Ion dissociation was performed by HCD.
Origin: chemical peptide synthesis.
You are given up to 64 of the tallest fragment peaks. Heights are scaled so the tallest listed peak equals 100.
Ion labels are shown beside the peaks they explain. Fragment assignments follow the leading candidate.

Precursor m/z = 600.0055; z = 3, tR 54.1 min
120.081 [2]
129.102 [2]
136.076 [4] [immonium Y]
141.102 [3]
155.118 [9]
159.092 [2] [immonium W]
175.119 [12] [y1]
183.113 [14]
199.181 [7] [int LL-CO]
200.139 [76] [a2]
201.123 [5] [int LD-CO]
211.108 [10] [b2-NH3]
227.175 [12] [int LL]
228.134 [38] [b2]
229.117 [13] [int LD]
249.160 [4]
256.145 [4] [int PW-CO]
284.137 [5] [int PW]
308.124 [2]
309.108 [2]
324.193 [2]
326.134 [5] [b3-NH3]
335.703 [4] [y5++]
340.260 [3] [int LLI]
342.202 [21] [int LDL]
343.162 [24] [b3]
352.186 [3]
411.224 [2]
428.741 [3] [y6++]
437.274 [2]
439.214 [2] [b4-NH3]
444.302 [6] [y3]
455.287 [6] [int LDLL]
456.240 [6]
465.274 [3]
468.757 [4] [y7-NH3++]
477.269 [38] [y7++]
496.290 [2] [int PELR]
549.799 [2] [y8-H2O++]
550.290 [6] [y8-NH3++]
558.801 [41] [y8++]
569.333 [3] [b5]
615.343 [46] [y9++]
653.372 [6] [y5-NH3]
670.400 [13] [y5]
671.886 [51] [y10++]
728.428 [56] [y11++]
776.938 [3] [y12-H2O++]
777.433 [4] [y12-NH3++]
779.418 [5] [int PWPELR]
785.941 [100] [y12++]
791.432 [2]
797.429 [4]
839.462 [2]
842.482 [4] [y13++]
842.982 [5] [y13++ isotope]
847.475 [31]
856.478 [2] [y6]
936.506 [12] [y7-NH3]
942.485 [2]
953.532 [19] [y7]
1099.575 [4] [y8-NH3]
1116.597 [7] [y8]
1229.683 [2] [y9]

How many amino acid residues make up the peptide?
14 amino acid residues.

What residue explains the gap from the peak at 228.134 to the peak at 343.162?
Gap of 115.028 observed, consistent with residue mass 115.027 for aspartate (D).

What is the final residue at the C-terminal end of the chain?
It is arginine (R).

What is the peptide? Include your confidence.
NLDLLIYPWPELRR, 0.99

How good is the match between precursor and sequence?
The mass error is +0.5 ppm, as the calculated m/z is 600.0052.

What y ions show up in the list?
y1, y3, y5, y6, y7, y8, y9, y10, y11, y12 and y13.

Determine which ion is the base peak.
m/z 785.941: y12++, the last 12 residues (DLLIYPWPELRR), charge 2+.

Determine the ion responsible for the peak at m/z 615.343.
The m/z 615.343 peak is y9++, meaning the last 9 residues (IYPWPELRR), charge 2+.